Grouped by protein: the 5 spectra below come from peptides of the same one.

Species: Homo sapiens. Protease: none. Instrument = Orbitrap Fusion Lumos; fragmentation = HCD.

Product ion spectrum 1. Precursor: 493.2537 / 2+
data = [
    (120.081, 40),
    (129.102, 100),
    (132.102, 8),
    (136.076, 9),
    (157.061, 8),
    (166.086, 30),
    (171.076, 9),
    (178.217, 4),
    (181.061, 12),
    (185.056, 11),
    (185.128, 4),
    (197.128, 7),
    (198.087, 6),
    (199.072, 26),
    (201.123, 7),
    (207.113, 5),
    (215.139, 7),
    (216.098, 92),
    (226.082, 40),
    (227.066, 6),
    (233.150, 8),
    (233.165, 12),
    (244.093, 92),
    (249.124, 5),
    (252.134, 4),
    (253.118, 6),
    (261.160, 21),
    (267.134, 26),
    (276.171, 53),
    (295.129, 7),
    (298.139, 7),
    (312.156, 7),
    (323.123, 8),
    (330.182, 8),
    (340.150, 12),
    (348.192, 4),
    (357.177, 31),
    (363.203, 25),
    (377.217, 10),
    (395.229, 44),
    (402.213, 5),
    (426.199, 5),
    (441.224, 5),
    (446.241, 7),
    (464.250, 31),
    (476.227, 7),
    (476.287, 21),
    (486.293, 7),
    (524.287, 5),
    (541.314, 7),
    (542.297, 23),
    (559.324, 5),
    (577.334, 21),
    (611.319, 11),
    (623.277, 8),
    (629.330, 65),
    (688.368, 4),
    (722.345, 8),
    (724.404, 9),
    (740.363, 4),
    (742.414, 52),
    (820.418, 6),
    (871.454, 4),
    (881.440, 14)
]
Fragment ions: 120.081 is F immonium, 166.086 is y1, 201.123 is internal-LS, 216.098 is a2, 226.082 is b2-H2O, 227.066 is b2-NH3, 244.093 is b2, 249.124 is y2-H2O, 267.134 is y2, 276.171 is internal-FK, 330.182 is internal-LSF-H2O, 340.150 is b3-NH3, 348.192 is internal-LSF, 357.177 is b3, 363.203 is internal-SFK, 377.217 is y3-H2O, 395.229 is y3, 426.199 is b4-H2O, 464.250 is internal-SFKT, 476.287 is internal-LSFK, 524.287 is y4-H2O, 542.297 is y4, 611.319 is y5-H2O, 629.330 is y5, 724.404 is y6-H2O, 742.414 is y6, 820.418 is b7, 871.454 is y7
Peptide call: NELSFKTF
How sure: 99%

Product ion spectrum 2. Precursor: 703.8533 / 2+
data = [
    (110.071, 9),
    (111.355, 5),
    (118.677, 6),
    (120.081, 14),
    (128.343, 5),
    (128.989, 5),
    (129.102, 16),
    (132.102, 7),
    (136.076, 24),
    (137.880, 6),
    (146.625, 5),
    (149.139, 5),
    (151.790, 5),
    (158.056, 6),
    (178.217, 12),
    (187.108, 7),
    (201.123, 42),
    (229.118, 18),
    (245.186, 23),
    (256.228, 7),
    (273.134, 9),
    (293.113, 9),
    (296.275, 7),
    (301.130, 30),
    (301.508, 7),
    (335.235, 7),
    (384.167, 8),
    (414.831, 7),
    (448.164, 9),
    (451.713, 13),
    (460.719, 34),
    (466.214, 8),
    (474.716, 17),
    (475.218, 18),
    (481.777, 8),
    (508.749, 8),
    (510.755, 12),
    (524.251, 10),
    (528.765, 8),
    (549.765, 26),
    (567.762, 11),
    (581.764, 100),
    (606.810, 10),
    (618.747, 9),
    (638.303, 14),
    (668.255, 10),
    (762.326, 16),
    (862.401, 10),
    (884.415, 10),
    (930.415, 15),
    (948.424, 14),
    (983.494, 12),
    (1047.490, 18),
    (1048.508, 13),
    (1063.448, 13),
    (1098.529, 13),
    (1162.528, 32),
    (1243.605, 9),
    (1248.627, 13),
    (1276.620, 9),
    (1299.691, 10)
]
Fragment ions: 110.071 is H immonium, 132.102 is y1, 136.076 is Y immonium, 187.108 is internal-SV, 201.123 is internal-DL-CO, 229.118 is internal-DL, 245.186 is y2, 273.134 is a2, 301.130 is b2, 384.167 is b3-CH4SO, 448.164 is b3, 474.716 is b8²⁺, 475.218 is b8²⁺ iso1, 524.251 is b9²⁺, 581.764 is b10²⁺, 638.303 is b11²⁺, 762.326 is b6, 930.415 is b8-H2O, 948.424 is b8, 983.494 is b9-CH4SO, 1047.490 is b9, 1098.529 is b10-CH4SO, 1162.528 is b10
Peptide call: YHM(+15.99)KADSVVDLL
How sure: 99%

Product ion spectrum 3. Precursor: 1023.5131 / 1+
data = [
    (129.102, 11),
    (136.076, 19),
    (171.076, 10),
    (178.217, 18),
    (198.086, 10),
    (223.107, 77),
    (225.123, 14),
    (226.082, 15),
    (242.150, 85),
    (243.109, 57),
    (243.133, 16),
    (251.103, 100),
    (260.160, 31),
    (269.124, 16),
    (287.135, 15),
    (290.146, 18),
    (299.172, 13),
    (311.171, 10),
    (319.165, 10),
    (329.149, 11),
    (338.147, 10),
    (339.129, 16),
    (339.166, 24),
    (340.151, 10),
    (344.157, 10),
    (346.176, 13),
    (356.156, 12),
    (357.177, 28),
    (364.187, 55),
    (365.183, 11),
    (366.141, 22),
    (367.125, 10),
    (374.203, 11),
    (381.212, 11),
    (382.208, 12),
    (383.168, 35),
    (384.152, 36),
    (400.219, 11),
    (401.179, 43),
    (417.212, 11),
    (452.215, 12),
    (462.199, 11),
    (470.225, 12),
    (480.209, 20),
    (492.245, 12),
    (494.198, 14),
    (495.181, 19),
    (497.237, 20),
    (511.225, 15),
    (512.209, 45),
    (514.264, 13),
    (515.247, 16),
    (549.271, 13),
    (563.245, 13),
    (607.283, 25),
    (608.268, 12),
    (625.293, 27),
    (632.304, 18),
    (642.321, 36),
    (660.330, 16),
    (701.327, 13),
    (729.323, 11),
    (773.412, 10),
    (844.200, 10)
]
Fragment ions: 136.076 is Y immonium, 223.107 is a2, 242.150 is y2-H2O, 251.103 is b2, 260.160 is y2, 269.124 is internal-QGT-H2O, 287.135 is internal-QGT, 299.172 is internal-LQG, 344.157 is internal-TNQ, 364.187 is b3, 374.203 is y3, 400.219 is internal-LQGT, 401.179 is internal-QGTN, 492.245 is b4, 514.264 is y5-H2O, 515.247 is y5-NH3, 549.271 is b5, 632.304 is b6-H2O, 642.321 is y6-H2O, 660.330 is y6, 773.412 is y7
Peptide call: SYLQGTNQI
How sure: 99%

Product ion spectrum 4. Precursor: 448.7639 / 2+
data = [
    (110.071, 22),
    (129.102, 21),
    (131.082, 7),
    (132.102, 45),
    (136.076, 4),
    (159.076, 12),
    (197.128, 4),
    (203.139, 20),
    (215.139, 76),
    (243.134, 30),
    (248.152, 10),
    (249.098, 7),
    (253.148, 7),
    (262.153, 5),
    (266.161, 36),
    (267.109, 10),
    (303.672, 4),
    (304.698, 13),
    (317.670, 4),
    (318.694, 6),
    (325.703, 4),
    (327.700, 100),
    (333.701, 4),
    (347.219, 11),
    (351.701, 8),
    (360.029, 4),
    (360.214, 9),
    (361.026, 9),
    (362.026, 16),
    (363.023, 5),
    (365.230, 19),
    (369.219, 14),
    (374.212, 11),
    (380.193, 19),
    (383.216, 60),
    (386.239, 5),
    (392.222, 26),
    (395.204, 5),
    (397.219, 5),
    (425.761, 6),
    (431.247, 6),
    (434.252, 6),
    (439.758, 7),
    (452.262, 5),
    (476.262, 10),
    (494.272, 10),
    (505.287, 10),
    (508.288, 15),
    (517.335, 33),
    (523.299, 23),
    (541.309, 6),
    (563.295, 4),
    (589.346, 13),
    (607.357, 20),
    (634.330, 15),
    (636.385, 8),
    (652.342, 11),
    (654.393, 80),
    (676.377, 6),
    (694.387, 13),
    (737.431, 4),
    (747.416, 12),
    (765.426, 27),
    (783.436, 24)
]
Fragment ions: 110.071 is H immonium, 131.082 is internal-SA-CO, 132.102 is y1, 159.076 is internal-SA, 203.139 is y2, 215.139 is a2, 243.134 is b2, 249.098 is internal-EH-H2O, 266.161 is internal-HK, 267.109 is internal-EH, 318.694 is y6-H2O²⁺, 327.700 is y6²⁺, 365.230 is internal-HKV, 374.212 is b7-H2O²⁺, 380.193 is b3, 383.216 is b7²⁺, 386.239 is internal-KVSA, 392.222 is y7²⁺, 395.204 is internal-EHK, 439.758 is precursor-H2O²⁺, 452.262 is internal-HKVS, 494.272 is internal-EHKV, 508.288 is b4, 517.335 is y5, 589.346 is b5-H2O, 607.357 is b5, 636.385 is y6-H2O, 654.393 is y6, 676.377 is b6-H2O, 694.387 is b6, 737.431 is a7, 747.416 is b7-H2O, 765.426 is b7, 783.436 is y7
Peptide call: LEHKVSAL
How sure: 99%

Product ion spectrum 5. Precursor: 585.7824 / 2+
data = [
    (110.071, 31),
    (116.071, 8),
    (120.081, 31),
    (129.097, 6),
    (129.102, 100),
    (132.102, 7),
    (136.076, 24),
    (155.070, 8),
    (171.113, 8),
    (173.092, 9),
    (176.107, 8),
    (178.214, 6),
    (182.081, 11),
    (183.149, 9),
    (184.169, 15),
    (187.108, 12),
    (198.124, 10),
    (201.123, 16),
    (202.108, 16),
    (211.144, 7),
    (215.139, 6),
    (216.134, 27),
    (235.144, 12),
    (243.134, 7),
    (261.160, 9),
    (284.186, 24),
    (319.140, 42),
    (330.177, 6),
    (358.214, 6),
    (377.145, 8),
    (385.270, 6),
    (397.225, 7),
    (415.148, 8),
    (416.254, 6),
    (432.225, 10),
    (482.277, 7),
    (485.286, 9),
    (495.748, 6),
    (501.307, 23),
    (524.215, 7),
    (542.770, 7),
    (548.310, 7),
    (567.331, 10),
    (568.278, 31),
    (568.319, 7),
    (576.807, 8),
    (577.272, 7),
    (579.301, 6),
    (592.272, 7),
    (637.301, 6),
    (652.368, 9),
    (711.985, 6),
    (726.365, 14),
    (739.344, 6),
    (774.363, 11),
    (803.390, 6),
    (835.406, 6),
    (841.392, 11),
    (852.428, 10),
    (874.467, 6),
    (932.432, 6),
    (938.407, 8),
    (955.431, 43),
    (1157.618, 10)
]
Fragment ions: 110.071 is H immonium, 120.081 is F immonium, 136.076 is Y immonium, 182.081 is y1, 198.124 is b2-H2O, 216.134 is b2, 319.140 is y2, 330.177 is b3, 377.145 is internal-NDF, 432.225 is y3, 524.215 is internal-NDFF, 577.272 is precursor-NH3²⁺, 592.272 is b5, 726.365 is y5, 739.344 is b6, 835.406 is b7-NH3, 841.392 is y6, 852.428 is b7, 938.407 is y7-NH3, 955.431 is y7
Peptide call: SKNDFFLHY
How sure: 99%

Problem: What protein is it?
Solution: Apolipoprotein B-100 (APOB, P04114).